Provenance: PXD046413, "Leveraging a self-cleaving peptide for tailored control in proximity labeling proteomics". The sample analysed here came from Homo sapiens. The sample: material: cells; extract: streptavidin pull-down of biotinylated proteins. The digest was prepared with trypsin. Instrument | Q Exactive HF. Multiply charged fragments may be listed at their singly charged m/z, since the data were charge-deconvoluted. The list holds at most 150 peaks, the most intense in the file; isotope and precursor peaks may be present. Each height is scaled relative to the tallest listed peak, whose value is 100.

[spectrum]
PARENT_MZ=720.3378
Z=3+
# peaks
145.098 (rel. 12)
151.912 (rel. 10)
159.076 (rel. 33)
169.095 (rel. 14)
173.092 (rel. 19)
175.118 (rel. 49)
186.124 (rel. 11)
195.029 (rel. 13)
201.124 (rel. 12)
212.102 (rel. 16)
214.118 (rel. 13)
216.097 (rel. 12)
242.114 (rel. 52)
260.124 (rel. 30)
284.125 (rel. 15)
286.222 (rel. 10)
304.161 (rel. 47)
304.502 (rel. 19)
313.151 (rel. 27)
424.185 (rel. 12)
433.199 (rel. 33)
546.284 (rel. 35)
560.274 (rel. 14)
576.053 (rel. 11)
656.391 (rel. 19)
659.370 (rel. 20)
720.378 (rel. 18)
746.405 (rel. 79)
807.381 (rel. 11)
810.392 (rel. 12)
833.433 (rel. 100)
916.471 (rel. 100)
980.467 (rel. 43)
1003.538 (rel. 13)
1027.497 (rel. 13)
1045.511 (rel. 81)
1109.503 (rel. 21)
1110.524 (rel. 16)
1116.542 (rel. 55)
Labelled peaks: y1 +R at 175.118, y2 +E at 304.161, y4 +EL at 546.284, y7 +LQE at 916.471, b2 +SL at 201.124, b14 2+ at 807.381, y17-H2O 2+ at 1027.497
Suggested sequence: SLGSM[Oxidation]KEENNHLQEELER, very likely, 90%
Mods: oxidation on M5 | Molecular formula: C87H143N27O35S | Precursor mass error: -2.1 ppm | Share of listed intensity explained: 24% | Bond coverage: 5 of 17 | Protein: Thyroid receptor-interacting protein 11 (TRIP11, Q15643) | Protein positions: 854-871 | Organism: Homo sapiens | Measured neutral mass: 2157.992 Da | Order not shown by the fragments: S1-L2, G3-H11, L12-E14, E15-L16